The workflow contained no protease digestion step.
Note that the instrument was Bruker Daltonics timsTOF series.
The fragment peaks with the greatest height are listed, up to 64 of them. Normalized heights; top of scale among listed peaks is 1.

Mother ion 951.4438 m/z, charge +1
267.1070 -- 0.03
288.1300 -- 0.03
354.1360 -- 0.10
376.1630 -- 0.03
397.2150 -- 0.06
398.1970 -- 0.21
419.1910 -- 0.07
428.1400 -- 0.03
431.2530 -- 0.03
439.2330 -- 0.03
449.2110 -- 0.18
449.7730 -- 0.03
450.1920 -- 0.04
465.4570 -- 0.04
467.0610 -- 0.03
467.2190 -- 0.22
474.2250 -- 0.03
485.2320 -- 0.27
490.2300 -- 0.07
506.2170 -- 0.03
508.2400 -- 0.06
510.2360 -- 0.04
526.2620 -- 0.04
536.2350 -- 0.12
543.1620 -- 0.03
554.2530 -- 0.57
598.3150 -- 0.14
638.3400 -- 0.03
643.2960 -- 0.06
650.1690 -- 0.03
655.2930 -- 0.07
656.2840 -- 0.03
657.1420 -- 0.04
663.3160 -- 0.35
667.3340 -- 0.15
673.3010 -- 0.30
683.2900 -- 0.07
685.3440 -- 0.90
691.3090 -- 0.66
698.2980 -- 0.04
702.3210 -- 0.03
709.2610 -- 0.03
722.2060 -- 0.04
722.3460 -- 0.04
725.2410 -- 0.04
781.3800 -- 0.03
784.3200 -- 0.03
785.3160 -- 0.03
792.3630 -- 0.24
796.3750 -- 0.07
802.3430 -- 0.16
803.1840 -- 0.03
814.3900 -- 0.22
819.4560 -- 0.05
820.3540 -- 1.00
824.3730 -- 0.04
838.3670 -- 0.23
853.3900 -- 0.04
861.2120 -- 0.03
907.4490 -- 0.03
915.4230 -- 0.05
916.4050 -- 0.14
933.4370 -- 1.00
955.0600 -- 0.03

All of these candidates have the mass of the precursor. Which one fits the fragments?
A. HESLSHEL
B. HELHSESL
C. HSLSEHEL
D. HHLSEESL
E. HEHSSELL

Answer: A
Matched b and y ions: 11 for A, 4 for B, 5 for C, 2 for D and 4 for E.

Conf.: confident, 99%
Peaks accounted for:
398.1970: y3
485.2320: y4
598.3150: y5
685.3440: y6
814.3900: y7
267.1070: b2
354.1360: b3
467.2190: b4
554.2530: b5
691.3090: b6
820.3540: b7
667.3340: y6-H2O
796.3750: y7-H2O
449.2110: b4-H2O
536.2350: b5-H2O
673.3010: b6-H2O
802.3430: b7-H2O
439.2330: a4
526.2620: a5
663.3160: a6
792.3630: a7
933.4370: precursor-H2O